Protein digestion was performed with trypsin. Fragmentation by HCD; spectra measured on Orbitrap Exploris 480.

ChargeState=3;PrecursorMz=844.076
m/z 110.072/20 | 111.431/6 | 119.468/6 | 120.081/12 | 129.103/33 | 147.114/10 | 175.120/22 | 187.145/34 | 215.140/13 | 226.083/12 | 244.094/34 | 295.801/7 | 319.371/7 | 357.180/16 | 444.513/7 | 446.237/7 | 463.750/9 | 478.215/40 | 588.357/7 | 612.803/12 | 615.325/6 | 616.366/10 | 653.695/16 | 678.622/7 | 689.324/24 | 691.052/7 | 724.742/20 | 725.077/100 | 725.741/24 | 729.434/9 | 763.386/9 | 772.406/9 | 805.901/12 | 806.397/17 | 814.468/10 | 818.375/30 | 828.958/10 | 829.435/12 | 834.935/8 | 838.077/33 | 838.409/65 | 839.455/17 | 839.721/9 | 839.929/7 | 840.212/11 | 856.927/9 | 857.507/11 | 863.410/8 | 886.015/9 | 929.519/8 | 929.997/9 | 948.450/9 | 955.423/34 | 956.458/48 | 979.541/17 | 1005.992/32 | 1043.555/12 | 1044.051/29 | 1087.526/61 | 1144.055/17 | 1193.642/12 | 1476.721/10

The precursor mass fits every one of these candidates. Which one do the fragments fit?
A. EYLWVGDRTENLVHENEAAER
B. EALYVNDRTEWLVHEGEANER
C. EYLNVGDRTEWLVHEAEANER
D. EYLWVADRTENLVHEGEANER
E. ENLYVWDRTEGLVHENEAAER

Result: E, ENLYVWDRTEGLVHENEAAER. Matched b and y ions per candidate: 9 for A, 3 for B, 9 for C, 2 for D and 17 for E.

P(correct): 99%
What each peak is:
110.072  imm. H
175.120  y1
226.083  b2-18
244.094  b2
357.180  b3
446.237  y4
478.215  y8(2+)
612.803  y11(2+)
689.324  y6
805.901  y14(2+)
806.397  y14(2+) M+1
818.375  y7
838.077  prec-18(3+)
838.409  prec-17(3+)
856.927  b14(2+)
863.410  y15(2+)
955.423  y8
956.458  y16(2+)
1005.992  y17(2+)
1087.526  y18(2+)
1144.055  y19(2+)
1476.721  b12